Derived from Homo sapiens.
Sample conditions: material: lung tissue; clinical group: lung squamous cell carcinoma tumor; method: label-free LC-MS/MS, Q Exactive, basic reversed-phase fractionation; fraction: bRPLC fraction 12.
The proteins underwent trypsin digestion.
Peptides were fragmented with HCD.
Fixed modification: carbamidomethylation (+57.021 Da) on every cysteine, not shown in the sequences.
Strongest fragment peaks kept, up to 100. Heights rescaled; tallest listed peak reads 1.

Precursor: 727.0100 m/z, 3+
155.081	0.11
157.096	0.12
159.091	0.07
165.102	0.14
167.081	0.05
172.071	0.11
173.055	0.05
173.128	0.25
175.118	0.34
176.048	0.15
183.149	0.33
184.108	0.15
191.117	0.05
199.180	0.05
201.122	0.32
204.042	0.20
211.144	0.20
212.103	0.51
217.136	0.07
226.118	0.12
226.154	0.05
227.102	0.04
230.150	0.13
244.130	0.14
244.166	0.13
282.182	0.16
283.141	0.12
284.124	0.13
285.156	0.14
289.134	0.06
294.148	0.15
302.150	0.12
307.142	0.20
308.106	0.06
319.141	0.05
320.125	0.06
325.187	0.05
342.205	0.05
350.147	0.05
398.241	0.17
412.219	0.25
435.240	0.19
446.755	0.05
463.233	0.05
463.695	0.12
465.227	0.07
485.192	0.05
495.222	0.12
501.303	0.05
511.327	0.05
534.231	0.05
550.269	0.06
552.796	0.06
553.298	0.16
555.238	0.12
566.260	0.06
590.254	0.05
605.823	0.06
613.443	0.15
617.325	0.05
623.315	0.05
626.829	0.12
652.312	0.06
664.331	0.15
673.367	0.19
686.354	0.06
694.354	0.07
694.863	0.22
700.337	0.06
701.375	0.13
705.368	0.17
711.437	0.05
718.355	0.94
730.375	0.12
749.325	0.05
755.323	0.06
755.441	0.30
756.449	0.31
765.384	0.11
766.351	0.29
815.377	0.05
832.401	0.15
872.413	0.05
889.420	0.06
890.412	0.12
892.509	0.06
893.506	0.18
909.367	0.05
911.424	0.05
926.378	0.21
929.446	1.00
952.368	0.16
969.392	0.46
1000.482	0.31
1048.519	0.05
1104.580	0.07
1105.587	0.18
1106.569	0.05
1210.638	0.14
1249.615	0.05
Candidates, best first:
1. (+43.01)-CKDGFFGNPLAPNPADKCK, secure
Molecular formula: C94H143N27O29S2
Theoretical neutral mass: 2177.9986 Da
Share of listed intensity explained: 38%
Cleavages seen: 9 of 18
Neutral mass: 2178.008 Da
Assignments:
m/z 307.142: y2+
m/z 435.240: y3+
m/z 550.269: y4+
m/z 718.355: y6+
m/z 832.401: y7+
m/z 929.446: y8+
m/z 465.227: y8++
m/z 1000.482: y9+
m/z 1210.638: y11+
m/z 605.823: y11++
m/z 204.042: b1+
m/z 969.392: b8+
m/z 485.192: b8++
m/z 815.377: b15++
m/z 289.134: y2-H2O+
m/z 302.150: y5-H2O++
m/z 700.337: y6-H2O+
m/z 911.424: y8-H2O+
m/z 952.368: b8-NH3+
m/z 176.048: a1+
m/z 282.182: internal PLA
m/z 283.141: internal APN
m/z 284.124: internal PAD
m/z 319.141: internal FGN
m/z 320.125: internal DGF
m/z 325.187: internal NPL
m/z 412.219: internal PADK
m/z 495.222: internal PNPAD
m/z 623.315: internal PNPADK